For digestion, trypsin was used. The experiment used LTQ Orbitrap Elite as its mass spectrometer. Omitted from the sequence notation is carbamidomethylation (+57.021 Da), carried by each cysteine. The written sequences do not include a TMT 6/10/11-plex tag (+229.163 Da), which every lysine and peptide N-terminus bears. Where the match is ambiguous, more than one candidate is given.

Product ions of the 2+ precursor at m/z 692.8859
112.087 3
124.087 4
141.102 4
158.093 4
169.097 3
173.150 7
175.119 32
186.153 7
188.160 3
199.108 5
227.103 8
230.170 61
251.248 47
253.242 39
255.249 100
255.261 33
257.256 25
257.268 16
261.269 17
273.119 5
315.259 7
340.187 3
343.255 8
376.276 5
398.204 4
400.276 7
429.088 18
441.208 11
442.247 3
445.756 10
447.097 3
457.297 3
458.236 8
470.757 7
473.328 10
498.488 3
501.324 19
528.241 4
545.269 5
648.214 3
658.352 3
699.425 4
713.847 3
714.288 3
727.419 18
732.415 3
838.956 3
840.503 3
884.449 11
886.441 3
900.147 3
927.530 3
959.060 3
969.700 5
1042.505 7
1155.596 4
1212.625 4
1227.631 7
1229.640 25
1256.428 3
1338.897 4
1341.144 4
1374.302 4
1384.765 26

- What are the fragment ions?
  112.09 R-17 immonium
158.09 y(1)-17
175.12 y(1)
230.17 whole tag
273.12 y(2)-17
315.26 a(1)
340.19 int. PEL
343.26 b(1)
400.28 b(2)
441.21 y(4)-17
458.24 y(4)
473.33 a(3)
501.32 b(3)
528.24 y(5)-17
545.27 y(5)
658.35 y(6)
699.43 a(5)
727.42 b(5)
840.50 b(6)
884.45 y(8)
927.53 b(7)
1384.77 p

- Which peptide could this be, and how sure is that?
  LGTPELSPADR (99%)

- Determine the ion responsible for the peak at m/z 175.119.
  The annotation at m/z 175.119 is y(1), which stands for the last residue (R), charge 1+.

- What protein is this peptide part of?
  acetyl-CoA carboxylase (A0A3Q2C9J6), residues 2142 to 2152.

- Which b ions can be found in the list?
  b1, b2, b3, b5, b6 and b7.

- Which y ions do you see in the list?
  y1, y4, y5, y6 and y8.